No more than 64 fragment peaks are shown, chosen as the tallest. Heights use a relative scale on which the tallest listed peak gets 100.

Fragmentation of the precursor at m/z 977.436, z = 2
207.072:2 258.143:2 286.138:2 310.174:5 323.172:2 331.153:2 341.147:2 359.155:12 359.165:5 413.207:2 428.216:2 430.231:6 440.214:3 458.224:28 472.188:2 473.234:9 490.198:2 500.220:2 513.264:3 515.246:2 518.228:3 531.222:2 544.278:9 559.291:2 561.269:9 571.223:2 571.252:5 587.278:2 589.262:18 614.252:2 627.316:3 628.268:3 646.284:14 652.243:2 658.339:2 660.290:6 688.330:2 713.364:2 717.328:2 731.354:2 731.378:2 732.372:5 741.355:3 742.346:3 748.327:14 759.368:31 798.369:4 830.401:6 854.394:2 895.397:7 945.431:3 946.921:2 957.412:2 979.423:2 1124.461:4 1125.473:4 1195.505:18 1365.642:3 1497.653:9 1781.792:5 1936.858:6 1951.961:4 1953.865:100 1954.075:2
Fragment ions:
internal GEV: 286.138
y2: 310.174
b4-18: 341.147
b4: 359.155
a5: 430.231
b5-18: 440.214
b5: 458.224
y3: 473.234
y4: 544.278
a6: 561.269
b6-18: 571.252
b6: 589.262
y5-64: 627.316
b7-18: 628.268
b7: 646.284
b8-18: 741.355
y6: 748.327
b8: 759.368
y14^2: 798.369
b9: 830.401
y7: 895.397
b10: 945.431
y9: 1124.461
y9 13C: 1125.473
y10: 1195.505
y16: 1781.792
parent: 1953.865
What it could be:
1. ATGEVMGIADNFGM[+15.9949]AYYK [99%]
Mods: oxidation on M14 | Formula: C86H128N20O28S2 | Calculated mass: 1952.8648 Da | Matched intensity: 76% | Bonds covered: 13 of 17 | Neutral mass: 1952.857 Da | Order not fixed by the main ion series: A1-T2, G3-E4, G13-M14, Y17-K18

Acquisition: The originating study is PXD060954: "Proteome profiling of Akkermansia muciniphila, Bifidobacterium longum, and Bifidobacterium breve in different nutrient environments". Source organism: Akkermansia muciniphila ATCC BAA-835. Digested with trypsin. Source instrument: timsTOF Pro.